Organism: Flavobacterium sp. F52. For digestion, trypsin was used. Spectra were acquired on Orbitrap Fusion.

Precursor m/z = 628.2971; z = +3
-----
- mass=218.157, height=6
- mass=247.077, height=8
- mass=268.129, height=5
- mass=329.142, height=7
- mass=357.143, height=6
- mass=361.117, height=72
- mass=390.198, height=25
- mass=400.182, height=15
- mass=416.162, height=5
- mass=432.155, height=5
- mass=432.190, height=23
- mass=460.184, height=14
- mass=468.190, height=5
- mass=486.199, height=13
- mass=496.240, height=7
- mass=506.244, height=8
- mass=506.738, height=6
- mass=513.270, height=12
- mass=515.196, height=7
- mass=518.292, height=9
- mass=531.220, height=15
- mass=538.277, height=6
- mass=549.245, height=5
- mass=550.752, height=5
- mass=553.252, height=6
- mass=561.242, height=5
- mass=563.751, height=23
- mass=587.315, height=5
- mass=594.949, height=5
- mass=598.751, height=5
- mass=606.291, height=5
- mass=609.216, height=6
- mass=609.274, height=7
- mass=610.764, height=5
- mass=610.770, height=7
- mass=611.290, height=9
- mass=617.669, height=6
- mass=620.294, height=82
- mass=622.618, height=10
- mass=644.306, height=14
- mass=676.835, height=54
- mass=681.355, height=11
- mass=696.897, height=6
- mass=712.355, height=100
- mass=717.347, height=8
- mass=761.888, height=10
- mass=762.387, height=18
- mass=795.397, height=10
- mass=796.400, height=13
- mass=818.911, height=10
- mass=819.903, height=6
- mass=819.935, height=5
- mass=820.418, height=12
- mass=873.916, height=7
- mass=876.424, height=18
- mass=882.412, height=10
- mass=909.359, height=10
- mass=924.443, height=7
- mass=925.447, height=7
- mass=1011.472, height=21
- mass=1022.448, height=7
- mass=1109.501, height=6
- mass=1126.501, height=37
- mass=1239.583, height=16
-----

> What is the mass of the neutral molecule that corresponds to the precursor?
With 1.00728 as the proton mass, (m/z − 1.00728) × 3 = 1881.869 Da.

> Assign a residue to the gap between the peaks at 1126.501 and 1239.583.
The difference is 113.082, which corresponds to leucine or isoleucine (L/I), residue mass 113.084.

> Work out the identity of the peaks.
y(4)	390.198
y(5) +K	518.292
y(6) +Y	681.355
y(7) +N	795.397
y(8) +E	924.443
y(9) +S	1011.472
y(9)++	506.244
y(10) +D	1126.501
y(10)++	563.751
y(11) +I	1239.583
y(11)++	620.294
y(12)++ +I	676.835
y(13)++ +A	712.355
y(14)++ +V	761.888
y(15)++ +N	818.911
y(16)++ +D	876.424
b(2) +MD	247.077
b(3) +N	361.117
b(4) +V	460.184
b(5) +A	531.220
b(6) +I	644.306
y(11)-H2O++	611.290
a(4)	432.190
precursor-NH3+++	622.618
int(DNV)	329.142
int(DNVA)	400.182
y(14)++ iso1	762.387
y(8) iso1	925.447

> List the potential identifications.
MDNVAIIDSENYKGDAK - firm, 99%

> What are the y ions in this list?
y4, y5, y6, y7, y8, y9, y10, y11, y12, y13, y14, y15 and y16.

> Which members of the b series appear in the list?
b2, b3, b4, b5 and b6.

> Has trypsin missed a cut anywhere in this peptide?
1, C-terminal to K13.